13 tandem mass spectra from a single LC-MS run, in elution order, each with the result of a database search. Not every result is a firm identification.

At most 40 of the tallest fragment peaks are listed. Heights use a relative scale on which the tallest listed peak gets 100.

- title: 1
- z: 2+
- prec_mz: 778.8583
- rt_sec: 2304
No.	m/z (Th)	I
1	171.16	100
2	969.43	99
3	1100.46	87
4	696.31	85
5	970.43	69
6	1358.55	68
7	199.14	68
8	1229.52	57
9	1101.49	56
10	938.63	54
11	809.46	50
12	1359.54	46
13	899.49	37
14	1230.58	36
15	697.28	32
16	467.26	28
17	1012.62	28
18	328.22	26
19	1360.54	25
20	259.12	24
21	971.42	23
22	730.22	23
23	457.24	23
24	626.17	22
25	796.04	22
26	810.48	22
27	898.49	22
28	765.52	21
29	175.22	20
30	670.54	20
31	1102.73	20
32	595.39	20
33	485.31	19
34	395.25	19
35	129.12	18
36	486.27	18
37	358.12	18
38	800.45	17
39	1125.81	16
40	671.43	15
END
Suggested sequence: VVEQ[+0.9840]MC[+57.0215]ITQYER, probability 90%
Mods: deamidation on Q4 and carbamidomethylation on C6
Source protein: Major prion protein (PRNP, P04156)
Protein's organism: Homo sapiens
Residues whose order the peaks leave open: Y10-E11
What each peak is: 175.22 [y(1)] | 467.26 [y(3)] | 595.39 [y(4)] | 696.31 [y(5)] | 809.46 [y(6)] | 969.43 [y(7)] | 485.31 [y(7)(2+)] | 1100.46 [y(8)] | 1229.52 [y(9)] | 1358.55 [y(10)] | 199.14 [b(2)] | 328.22 [b(3)] | 457.24 [b(4)] | 730.22 [b(6)-H2O] | 171.16 [a(2)] | 697.28 [y(5) 13C] | 810.48 [y(6) 13C] | 970.43 [y(7) 13C] | 1101.49 [y(8) 13C] | 1230.58 [y(9) 13C] | 1359.54 [y(10) 13C]

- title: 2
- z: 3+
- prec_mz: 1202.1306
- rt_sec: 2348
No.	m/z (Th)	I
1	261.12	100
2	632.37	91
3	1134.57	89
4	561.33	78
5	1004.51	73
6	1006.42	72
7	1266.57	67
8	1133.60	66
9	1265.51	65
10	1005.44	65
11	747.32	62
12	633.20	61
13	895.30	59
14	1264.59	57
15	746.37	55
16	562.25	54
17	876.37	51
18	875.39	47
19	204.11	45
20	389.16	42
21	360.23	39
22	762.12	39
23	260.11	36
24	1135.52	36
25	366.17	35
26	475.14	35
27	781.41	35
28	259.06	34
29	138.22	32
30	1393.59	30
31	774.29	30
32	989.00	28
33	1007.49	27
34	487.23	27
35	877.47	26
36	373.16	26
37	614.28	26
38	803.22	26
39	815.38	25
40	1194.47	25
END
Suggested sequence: MQEDEFDQGNQ[+0.9840]EQ[+0.9840]EDNSNAEMEEENASNVNK, probability 10% / MQEDEFDQGNQ[+0.9840]EQEDN[+0.9840]SNAEMEEENASNVNK, probability 10% / MQEDEFDQGNQEQ[+0.9840]EDN[+0.9840]SNAEMEEENASNVNK, probability 10% / MQEDEFDQGNQ[+0.9840]EQEDNSN[+0.9840]AEMEEENASNVNK, probability 5%
What each peak is (best match): 261.12 [y(2)] | 360.23 [y(3)] | 561.33 [y(5)] | 632.37 [y(6)] | 746.37 [y(7)] | 875.39 [y(8)] | 1004.51 [y(9)] | 1133.60 [y(10)] | 1264.59 [y(11)] | 1393.59 [y(12)] | 260.11 [b(2)] | 389.16 [b(3)] | 895.30 [b(7)] | 1194.47 [b(10)] | 614.28 [y(6)-H2O] | 487.23 [b(4)-NH3]

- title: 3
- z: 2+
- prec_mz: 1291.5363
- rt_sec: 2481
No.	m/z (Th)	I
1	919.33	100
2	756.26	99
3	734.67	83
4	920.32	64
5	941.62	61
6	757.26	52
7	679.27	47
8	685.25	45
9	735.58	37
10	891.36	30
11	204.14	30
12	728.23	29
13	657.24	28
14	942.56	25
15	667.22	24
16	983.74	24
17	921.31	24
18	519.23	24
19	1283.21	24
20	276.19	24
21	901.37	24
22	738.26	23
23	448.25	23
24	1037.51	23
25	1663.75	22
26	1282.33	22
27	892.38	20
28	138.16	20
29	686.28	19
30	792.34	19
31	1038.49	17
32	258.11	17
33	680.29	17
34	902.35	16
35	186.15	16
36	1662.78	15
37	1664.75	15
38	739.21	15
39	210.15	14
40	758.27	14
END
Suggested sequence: EEC[+57.0215]EHAYPGQITQ[+0.9840]NMLC[+57.0215]AGDEK selected as M+1, probability 55% / EEC[+57.0215]EHAYPGQ[+0.9840]ITQNMLC[+57.0215]AGDEK selected as M+1, probability 35%
Source protein: Kallikrein-6 (KLK6, Q92876)
Protein's organism: Homo sapiens
What each peak is (best match): 276.19 [y(2)] | 448.25 [y(4)] | 519.23 [y(5)] | 679.27 [y(6)] | 792.34 [y(7)] | 1037.51 [y(9)] | 1662.78 [y(15)] | 685.25 [b(5)] | 756.26 [b(6)] | 919.33 [b(7)] | 258.11 [y(2)-H2O] | 667.22 [b(5)-H2O] | 738.26 [b(6)-H2O] | 901.37 [b(7)-H2O] | 657.24 [a(5)] | 728.23 [a(6)] | 891.36 [a(7)] | 1282.33 [parent-H2O(2+)] | 680.29 [y(6) 13C] | 686.28 [b(5) 13C] | 757.26 [b(6) 13C] | 902.35 [b(7)-H2O 13C] | 920.32 [b(7) 13C] | 1038.49 [y(9) 13C]

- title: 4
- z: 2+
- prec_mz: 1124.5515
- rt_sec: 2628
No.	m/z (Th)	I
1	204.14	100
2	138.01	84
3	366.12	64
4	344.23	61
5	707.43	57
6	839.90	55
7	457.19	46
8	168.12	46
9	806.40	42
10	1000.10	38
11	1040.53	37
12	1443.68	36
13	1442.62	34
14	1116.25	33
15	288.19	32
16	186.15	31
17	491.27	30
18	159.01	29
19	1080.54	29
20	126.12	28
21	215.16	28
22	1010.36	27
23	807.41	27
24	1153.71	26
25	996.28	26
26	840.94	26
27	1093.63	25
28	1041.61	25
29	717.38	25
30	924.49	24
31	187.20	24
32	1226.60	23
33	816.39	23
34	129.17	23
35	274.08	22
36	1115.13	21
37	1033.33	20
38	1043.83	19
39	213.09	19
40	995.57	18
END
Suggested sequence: TLQ[+0.9840]IIHVSEADSGNYQC[+57.0215]IAK, probability 99%
Mods: deamidation on Q3 and carbamidomethylation on C17
Source protein: Neuronal cell adhesion molecule (NRCAM, Q92823)
Protein's organism: Homo sapiens
Residues whose order the peaks leave open: T1-L2, S8-E9, S12-Q16, C17-K20
What each peak is: 491.27 [y(4)] | 1040.53 [y(9)] | 1226.60 [y(11)] | 1442.62 [y(13)] | 839.90 [y(15)(2+)] | 215.16 [b(2)] | 344.23 [b(3)] | 457.19 [b(4)] | 707.43 [b(6)] | 806.40 [b(7)] | 1093.63 [b(10)] | 129.17 [y(1)-H2O] | 807.41 [b(7) 13C] | 1041.61 [y(9) 13C] | 1443.68 [y(13) 13C]

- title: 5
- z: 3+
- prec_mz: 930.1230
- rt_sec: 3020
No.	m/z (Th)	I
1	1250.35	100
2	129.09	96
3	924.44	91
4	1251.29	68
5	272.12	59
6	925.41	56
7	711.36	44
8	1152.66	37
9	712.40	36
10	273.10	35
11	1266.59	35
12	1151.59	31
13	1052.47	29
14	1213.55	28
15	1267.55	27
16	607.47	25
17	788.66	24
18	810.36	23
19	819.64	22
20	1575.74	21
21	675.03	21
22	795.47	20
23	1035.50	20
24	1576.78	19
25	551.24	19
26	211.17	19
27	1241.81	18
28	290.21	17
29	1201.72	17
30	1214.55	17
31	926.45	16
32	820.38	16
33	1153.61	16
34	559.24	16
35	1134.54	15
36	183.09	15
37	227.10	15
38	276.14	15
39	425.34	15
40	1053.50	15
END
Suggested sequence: C[+57.0215]KPVN[+0.9840]TFVHEPLVDVQNVC[+57.0215]FQEK, probability 65%
What each peak is: 276.14 [y(2)] | 551.24 [y(4)] | 711.36 [y(5)] | 810.36 [y(6)] | 924.44 [y(7)] | 1052.47 [y(8)] | 1151.59 [y(9)] | 1266.59 [y(10)] | 1575.74 [y(13)] | 788.66 [y(13)(2+)] | 1152.66 [y(19)(2+)] | 1250.35 [y(21)(2+)] | 1213.55 [b(10)] | 607.47 [b(10)(2+)] | 819.64 [b(14)(2+)] | 129.09 [y(1)-H2O] | 1134.54 [y(9)-NH3] | 1241.81 [y(21)-H2O(2+)] | 272.12 [b(2)-NH3] | 820.38 [a(7)] | 1035.50 [y(17)-H2O(2+) or y(8)-NH3] | 925.41 [y(7) 13C] | 1053.50 [y(8) 13C] | 1214.55 [b(10) 13C] | 1267.55 [y(10) 13C] | 1576.78 [y(13) 13C]

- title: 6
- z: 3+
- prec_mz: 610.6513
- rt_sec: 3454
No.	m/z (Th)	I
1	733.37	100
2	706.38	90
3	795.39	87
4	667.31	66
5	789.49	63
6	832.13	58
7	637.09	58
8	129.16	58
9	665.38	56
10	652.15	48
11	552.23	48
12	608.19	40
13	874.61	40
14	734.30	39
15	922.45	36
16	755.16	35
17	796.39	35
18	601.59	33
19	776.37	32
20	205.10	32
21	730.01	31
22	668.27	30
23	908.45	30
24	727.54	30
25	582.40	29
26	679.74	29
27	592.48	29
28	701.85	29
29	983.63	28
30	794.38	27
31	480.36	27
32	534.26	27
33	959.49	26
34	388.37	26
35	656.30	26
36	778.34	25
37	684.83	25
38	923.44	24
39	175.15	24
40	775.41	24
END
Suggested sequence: HLDSVLQ[+0.9840]QLQTEVYR, probability 80% / HLDSVLQQ[+0.9840]LQTEVYR, probability 20%
Source protein: Insulin-like growth factor-binding protein 6 (IGFBP6, P24592)
Protein's organism: Homo sapiens
What each peak is (best match): 175.15 [y(1)] | 667.31 [y(5)] | 795.39 [y(6)] | 908.45 [y(7)] | 733.37 [y(12)(2+)] | 552.23 [b(5)] | 665.38 [b(6)] | 794.38 [b(7)] | 922.45 [b(8)] | 582.40 [b(10)(2+)] | 778.34 [y(6)-NH3] | 534.26 [b(5)-H2O] | 668.27 [y(5) 13C] | 796.39 [y(6) 13C] | 923.44 [b(8) 13C]

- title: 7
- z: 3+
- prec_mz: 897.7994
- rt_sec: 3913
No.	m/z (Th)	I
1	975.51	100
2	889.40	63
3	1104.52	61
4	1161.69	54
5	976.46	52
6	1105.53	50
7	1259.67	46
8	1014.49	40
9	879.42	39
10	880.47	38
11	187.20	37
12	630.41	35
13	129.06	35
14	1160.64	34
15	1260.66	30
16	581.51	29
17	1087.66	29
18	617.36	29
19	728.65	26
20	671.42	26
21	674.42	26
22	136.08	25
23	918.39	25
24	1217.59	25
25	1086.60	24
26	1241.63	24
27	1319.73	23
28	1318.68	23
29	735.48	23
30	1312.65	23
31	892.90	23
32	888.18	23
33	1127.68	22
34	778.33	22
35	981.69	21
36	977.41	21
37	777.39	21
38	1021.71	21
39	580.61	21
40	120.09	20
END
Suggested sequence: GVQ[+0.9840]IQAHPSQLVLTLEGEDLGELDK selected as M+1, probability 55% / GVQIQ[+0.9840]AHPSQLVLTLEGEDLGELDK selected as M+1, probability 35%
Source protein: Calsyntenin-1 (CLSTN1, O94985)
Protein's organism: Homo sapiens
What each peak is (best match): 674.42 [y(6)] | 918.39 [y(8)] | 975.51 [y(9)] | 1104.52 [y(10)] | 1217.59 [y(11)] | 1318.68 [y(12)] | 735.48 [b(7)] | 1160.64 [b(11)] | 1259.67 [b(12)] | 630.41 [b(12)(2+)] | 1086.60 [y(10)-H2O] | 1241.63 [b(12)-H2O] | 728.65 [b(14)-H2O(2+)] | 129.06 [a(2) or y(1)-H2O] | 976.46 [y(9) 13C] | 1105.53 [y(10) 13C] | 1260.66 [b(12) 13C] | 1319.73 [y(12) 13C]

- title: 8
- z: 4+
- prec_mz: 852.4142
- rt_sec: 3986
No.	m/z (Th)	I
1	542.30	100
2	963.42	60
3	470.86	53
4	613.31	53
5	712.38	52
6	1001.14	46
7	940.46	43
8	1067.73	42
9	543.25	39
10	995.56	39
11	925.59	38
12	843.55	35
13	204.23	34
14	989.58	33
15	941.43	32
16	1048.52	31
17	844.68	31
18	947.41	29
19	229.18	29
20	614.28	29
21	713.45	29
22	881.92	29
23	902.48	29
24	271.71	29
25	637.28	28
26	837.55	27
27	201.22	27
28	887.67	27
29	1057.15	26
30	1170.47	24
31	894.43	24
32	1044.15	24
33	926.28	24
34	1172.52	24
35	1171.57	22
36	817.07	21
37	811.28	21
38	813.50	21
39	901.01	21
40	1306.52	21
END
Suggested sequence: VQ[+0.9840]ALNDMGFAPEPAVVMGHSGEDLPMVAPGNVR, probability 40% / VQALNDMGFAPEPAVVMGHSGEDLPMVAPGNVR selected as M+1, probability 15%
What each peak is (best match): 542.30 [y(5)] | 271.71 [y(5)(2+)] | 613.31 [y(6)] | 712.38 [y(7)] | 843.55 [y(8)] | 940.46 [y(9)] | 470.86 [y(9)(2+)] | 229.18 [b(2)] | 1048.52 [b(10)] | 543.25 [y(5) 13C] | 713.45 [y(7) 13C] | 941.43 [y(9) 13C]

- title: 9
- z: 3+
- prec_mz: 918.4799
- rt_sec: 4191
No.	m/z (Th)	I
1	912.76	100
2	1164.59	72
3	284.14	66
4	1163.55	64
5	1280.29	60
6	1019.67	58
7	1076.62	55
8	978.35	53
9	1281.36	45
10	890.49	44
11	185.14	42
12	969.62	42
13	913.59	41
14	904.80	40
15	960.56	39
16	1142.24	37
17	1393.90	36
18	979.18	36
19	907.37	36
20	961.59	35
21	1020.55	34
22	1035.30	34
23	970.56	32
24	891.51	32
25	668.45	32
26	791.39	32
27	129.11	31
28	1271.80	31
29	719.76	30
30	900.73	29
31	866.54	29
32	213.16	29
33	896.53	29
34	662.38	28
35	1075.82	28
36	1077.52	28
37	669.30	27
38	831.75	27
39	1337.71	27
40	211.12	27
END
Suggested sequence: VLTGNPRLDLQEINNWVQ[+0.9840]AQMKGK, probability 50% / VLTGNPRLDLQ[+0.9840]EINNWVQAQMKGK, probability 15% / VLTGN[+0.9840]PRLDLQEINNWVQAQMKGK, probability 5%
What each peak is (best match): 662.38 [y(6)] | 791.39 [y(7)] | 890.49 [y(8)] | 1076.62 [y(9)] | 213.16 [b(2)] | 129.11 [y(1)-H2O] | 185.14 [a(2)] | 912.76 [parent-H2O(3+)] | 891.51 [y(8) 13C] | 1077.52 [y(9) 13C]

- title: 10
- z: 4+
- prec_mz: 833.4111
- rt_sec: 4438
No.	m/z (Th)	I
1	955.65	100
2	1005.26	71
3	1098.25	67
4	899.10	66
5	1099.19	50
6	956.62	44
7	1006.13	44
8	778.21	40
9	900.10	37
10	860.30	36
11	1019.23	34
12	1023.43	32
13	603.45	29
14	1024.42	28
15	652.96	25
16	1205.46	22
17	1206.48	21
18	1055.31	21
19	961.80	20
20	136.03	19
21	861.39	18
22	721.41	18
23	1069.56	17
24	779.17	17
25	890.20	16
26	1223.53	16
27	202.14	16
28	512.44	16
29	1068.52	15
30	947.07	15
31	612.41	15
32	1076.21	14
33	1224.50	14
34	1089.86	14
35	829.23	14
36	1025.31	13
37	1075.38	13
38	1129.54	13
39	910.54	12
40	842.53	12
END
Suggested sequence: no reliable match

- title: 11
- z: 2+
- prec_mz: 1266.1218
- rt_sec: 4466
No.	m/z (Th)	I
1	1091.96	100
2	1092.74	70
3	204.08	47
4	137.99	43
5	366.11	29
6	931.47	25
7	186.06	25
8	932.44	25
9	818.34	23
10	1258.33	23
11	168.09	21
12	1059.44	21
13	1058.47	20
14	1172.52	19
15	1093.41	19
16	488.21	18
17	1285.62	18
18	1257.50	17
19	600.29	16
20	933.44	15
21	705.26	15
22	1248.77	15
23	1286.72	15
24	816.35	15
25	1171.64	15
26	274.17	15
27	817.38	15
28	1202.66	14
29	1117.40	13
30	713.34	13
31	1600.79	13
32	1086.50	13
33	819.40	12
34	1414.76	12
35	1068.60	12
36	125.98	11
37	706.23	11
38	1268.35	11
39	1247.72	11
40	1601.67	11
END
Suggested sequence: SMGGKEDLIWELLNQ[+0.9840]AQEHFGK, probability 40% / SMGGKEDLIWELLNQAQ[+0.9840]EHFGK, probability 35% / SMGGKEDLIWELLN[+0.9840]QAQEHFGK, probability 10%
Source protein: Serotransferrin (TF, P02787)
Protein's organism: Homo sapiens
What each peak is (best match): 204.08 [y(2)] | 488.21 [y(4)] | 816.35 [y(7)] | 1059.44 [y(9)] | 1172.52 [y(10)] | 1285.62 [y(11)] | 1414.76 [y(12)] | 1600.79 [y(13)] | 705.26 [b(7)] | 818.34 [b(8)] | 931.47 [b(9)] | 1117.40 [b(10)] | 186.06 [y(2)-H2O] | 600.29 [y(5)-NH3] | 819.40 [b(8) 13C] | 1286.72 [y(11) 13C] | 1601.67 [y(13) 13C]

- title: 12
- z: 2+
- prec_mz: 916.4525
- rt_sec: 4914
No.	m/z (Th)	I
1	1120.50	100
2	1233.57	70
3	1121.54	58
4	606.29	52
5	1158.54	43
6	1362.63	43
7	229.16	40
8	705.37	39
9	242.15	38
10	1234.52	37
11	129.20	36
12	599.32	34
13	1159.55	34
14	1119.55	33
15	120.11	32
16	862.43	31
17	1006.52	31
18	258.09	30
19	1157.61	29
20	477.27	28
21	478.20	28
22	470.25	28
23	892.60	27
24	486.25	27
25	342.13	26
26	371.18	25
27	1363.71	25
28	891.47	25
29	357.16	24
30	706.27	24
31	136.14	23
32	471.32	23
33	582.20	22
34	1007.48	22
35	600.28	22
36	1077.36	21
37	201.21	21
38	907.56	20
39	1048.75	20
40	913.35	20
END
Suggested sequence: LDLQEINN[+0.9840]WVQ[+0.9840]AQMK, probability 55% / LDLQEINN[+0.9840]WVQAQ[+0.9840]MK, probability 35%
Source protein: Pigment epithelium-derived factor (SERPINF1, P36955)
Protein's organism: Homo sapiens
What each peak is (best match): 477.27 [y(4)] | 606.29 [y(5)] | 705.37 [y(6)] | 891.47 [y(7)] | 1006.52 [y(8)] | 1120.50 [y(9)] | 1233.57 [y(10)] | 1362.63 [y(11)] | 229.16 [b(2)] | 342.13 [b(3)] | 470.25 [b(4)] | 599.32 [b(5)] | 129.20 [y(1)-H2O] | 582.20 [b(5)-NH3] | 201.21 [a(2)] | 907.56 [parent-H2O(2+)] | 1007.48 [y(8) 13C] | 1121.54 [y(9) 13C] | 1234.52 [y(10) 13C] | 1363.71 [y(11) 13C]

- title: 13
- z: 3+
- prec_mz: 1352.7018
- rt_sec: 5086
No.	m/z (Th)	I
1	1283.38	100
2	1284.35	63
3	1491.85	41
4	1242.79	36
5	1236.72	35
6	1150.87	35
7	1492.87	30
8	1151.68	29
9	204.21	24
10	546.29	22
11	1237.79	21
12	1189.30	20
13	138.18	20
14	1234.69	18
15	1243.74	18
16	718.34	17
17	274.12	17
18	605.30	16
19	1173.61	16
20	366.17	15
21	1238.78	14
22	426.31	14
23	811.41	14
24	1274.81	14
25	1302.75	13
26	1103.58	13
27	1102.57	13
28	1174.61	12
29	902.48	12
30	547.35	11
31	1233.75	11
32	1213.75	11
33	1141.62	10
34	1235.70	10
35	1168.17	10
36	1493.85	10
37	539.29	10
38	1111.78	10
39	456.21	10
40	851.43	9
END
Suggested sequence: ALAAVLLQALDRPASPPAPSGSQQ[+0.9840]GPEEEAAEALLTETVR selected as M+1, probability 30% / ALAAVLLQALDRPASPPAPSGSQ[+0.9840]QGPEEEAAEALLTETVR selected as M+1, probability 30% / ALAAVLLQ[+0.9840]ALDRPASPPAPSGSQQ[+0.9840]GPEEEAAEALLTETVR, probability 10% / ALAAVLLQ[+0.9840]ALDRPASPPAPSGSQ[+0.9840]QGPEEEAAEALLTETVR, probability 10%
What each peak is (best match): 274.12 [y(2)] | 605.30 [y(5)] | 718.34 [y(6)] | 902.48 [y(8)] | 1102.57 [y(10)] | 1173.61 [y(11)] | 1302.75 [y(12)] | 1150.87 [y(22)(2+)] | 1234.69 [y(24)(2+)] | 1283.38 [y(25)(2+)] | 426.31 [b(5)] | 539.29 [b(6)] | 851.43 [b(9)] | 1141.62 [y(22)-H2O(2+)] | 1174.61 [y(11) 13C]

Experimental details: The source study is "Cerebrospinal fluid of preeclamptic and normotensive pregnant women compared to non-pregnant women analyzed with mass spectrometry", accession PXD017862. Origin (species): Homo sapiens. The sample: material: cerebrospinal fluid. enzyme=trypsin. Spectra from Orbitrap Fusion Lumos, fragmentation method HCD. Expect fragment mass errors of up to 0.5 m/z.